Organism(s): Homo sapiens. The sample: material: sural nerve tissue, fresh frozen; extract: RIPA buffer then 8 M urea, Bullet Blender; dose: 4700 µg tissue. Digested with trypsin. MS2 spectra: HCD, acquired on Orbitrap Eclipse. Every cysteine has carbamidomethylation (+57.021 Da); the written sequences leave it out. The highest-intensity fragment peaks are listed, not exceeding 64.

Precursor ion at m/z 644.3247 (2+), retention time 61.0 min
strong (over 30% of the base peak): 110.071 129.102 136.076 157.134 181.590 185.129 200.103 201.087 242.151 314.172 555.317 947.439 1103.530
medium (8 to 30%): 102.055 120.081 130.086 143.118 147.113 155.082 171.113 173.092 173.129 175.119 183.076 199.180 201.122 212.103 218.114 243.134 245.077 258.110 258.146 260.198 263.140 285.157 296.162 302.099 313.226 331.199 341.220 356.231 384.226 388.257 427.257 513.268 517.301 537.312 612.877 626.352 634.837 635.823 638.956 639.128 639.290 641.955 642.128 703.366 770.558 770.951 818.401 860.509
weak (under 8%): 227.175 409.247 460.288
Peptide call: AIGVEDADEGALK
Chance of being right: 99%
PTMs: none | Elemental formula: C54H90N14O22 | Calculated mass: 1286.6354 Da | Error: -0.4 ppm | Explained intensity: 40% | Cleavages seen: 9 of 12 | Protein match: Collagen alpha-3(VI) chain (COL6A3, P12111) | Taxon: Homo sapiens | Observed mass: 1286.635 Da | Residues the ladder does not order: A1-I2, A7-D8, G10-A11
Fragment ions: 147.11 is y1 +K; 260.20 is y2 +L; 388.26 is y4 +GA; 517.30 is y5 +E; 703.37 is y7 +AD; 818.40 is y8 +D; 947.44 is y9 +E; 1103.53 is y11 +GV; 185.13 is b2 +AI; 242.15 is b3 +G; 341.22 is b4 +V; 129.10 is y1-H2O; 130.09 is y1-NH3; 313.23 is y3-H2O; 157.13 is a2; 258.11 is internal-EGA; 302.10 is internal-DAD; 102.06 is immonium E